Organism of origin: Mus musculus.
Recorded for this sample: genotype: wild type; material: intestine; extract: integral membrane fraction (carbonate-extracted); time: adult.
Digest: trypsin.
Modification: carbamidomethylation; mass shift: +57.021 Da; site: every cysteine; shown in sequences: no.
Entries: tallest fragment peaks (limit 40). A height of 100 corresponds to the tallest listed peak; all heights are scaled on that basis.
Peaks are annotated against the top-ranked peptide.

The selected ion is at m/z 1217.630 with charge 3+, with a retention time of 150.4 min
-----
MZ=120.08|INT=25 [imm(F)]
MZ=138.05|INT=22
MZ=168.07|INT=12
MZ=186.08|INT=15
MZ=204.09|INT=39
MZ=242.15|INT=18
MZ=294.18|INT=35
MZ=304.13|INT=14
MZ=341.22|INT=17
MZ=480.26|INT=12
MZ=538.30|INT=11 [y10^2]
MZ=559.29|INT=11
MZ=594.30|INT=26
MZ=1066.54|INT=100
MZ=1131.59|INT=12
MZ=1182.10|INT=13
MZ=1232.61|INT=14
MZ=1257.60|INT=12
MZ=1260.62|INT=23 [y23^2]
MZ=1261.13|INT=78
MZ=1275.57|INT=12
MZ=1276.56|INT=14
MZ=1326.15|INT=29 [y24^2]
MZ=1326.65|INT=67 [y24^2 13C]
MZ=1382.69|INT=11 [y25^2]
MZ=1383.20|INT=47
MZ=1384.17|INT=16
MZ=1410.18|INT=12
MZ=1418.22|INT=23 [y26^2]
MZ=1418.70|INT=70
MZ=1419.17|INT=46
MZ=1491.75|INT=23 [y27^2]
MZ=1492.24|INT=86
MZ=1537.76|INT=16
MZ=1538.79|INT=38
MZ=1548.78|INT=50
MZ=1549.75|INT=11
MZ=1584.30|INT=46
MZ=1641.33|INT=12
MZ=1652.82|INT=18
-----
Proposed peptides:
- GAVGSLALFALMGTTVCSAFQHLGWIRPGLGYGSR	60%
- other	40%